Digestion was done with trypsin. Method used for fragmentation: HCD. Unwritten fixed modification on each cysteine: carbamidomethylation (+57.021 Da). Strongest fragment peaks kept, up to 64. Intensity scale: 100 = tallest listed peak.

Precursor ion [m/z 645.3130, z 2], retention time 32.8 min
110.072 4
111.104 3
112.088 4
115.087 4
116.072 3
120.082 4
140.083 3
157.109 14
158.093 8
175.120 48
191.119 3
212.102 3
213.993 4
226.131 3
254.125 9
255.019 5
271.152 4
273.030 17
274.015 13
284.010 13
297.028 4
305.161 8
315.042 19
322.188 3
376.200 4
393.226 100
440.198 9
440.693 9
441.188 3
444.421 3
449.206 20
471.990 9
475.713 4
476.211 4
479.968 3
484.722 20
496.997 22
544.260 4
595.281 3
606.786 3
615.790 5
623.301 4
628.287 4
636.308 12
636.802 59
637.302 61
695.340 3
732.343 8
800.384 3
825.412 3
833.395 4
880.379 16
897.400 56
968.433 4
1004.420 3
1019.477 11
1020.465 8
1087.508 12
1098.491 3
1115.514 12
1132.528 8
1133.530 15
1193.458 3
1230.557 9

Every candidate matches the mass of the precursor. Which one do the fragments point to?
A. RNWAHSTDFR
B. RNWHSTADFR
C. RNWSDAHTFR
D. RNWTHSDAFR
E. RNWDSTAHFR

It is D, RNWTHSDAFR. Matching b and y ions: 9 for A, 9 for B, 10 for C, 15 for D and 9 for E.

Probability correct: 99%
Interpreted peaks: immonium H = 110.072, immonium R-NH3 = 112.088, immonium F = 120.082, y1-H2O = 157.109, y1-NH3 = 158.093, y1 = 175.120, b2-NH3 = 254.125, b2 = 271.152, y2-NH3 = 305.161, y2 = 322.188, y3-NH3 = 376.200, y3 = 393.226, b3-NH3 = 440.198, b7-NH3^2 = 440.693, b7^2 = 449.206, b8-H2O^2 = 475.713, b8-NH3^2 = 476.211, b8^2 = 484.722, y5 = 595.281, parent-H2O^2 = 636.308, parent-NH3^2 = 636.802, parent-NH3^2 isotope = 637.302, b5 = 695.340, y6 = 732.343, y7 = 833.395, b7-NH3 = 880.379, b7 = 897.400, b8 = 968.433, y8 = 1019.477, a9 = 1087.508, b9-NH3 = 1098.491, b9 = 1115.514, y9 = 1133.530